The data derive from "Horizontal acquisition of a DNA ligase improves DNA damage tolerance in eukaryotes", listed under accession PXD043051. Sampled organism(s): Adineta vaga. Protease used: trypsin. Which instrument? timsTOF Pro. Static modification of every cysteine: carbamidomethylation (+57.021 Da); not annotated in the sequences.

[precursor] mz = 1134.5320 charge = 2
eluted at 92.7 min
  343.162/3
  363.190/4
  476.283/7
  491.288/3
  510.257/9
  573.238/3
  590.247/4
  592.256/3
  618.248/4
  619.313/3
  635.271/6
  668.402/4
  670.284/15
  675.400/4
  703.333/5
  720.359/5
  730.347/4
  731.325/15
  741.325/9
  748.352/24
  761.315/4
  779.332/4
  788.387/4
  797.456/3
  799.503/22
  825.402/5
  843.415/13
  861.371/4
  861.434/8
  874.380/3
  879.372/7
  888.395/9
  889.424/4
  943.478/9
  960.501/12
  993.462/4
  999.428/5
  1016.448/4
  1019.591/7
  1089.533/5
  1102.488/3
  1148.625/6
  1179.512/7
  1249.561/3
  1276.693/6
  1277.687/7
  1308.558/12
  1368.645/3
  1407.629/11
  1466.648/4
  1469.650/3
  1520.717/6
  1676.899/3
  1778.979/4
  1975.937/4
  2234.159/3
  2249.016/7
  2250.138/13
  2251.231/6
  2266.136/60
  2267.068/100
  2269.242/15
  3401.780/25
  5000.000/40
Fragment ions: 343.162 (internal LDN), 363.190 (y3), 510.257 (y4), 618.248 (b5-NH3), 635.271 (b5), 670.284 (y5), 720.359 (a6), 730.347 (b6-H2O), 731.325 (b6-NH3), 741.325 (y6), 748.352 (b6), 843.415 (b7-H2O), 861.434 (b7), 888.395 (y7), 943.478 (b8-NH3), 960.501 (b8), 999.428 (y8-NH3), 1016.448 (y8), 1089.533 (b9), 1179.512 (y9), 1308.558 (y10), 1407.629 (y11), 1520.717 (y12), 1975.937 (y16)
Rank 1: EYLDNLLVEYQFACFSEK [99%]
Theoretical neutral mass: 2267.0456 Da; Intensity explained: 33%